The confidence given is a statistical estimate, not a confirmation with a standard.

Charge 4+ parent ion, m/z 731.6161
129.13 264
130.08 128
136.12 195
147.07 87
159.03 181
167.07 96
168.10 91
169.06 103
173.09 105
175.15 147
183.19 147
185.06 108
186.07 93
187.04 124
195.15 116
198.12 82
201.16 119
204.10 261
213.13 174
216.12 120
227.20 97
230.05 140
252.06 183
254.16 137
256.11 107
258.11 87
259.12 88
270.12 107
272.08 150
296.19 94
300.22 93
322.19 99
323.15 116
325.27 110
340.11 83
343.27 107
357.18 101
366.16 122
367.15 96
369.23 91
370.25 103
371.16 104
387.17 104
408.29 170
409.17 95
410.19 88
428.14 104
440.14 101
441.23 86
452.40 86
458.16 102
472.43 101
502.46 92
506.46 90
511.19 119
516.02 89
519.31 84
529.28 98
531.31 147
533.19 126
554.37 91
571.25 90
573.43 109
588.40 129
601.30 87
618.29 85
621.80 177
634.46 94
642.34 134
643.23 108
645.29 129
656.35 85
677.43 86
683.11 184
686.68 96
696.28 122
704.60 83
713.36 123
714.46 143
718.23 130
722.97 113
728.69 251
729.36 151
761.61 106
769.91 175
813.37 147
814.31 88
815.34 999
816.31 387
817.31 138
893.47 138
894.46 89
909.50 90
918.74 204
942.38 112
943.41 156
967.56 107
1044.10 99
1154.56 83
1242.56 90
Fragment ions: 159.03 -> Imm-W, 173.09 -> a2, 175.15 -> y1, 201.16 -> b2, 296.19 -> b3-H2O, 533.19 -> y5, 571.25 -> b5, 642.34 -> b6, 718.23 -> y8, 815.34 -> y9, 816.31 -> y9 isotope, 893.47 -> b9, 894.46 -> b9 isotope, 943.41 -> y10, 967.56 -> y20 2+, 1242.56 -> y13
ID: LSLWAAPPGPPLSGGLS[+79.9663]PDSKPGGAPSSSR
Estimated confidence: 0.98
Mods: phosphorylation on S17 | Precursor error: +2.6 ppm | Bonds covered: 11 of 29 | Protein: Arf-GAP with GTPase, ANK repeat and PH domain-containing protein 2 (Agap2, Q3UHD9)

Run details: Source species: Mus musculus. Instrument: Orbitrap Fusion Lumos. MS2 resolution: low (0.5 m/z tolerance).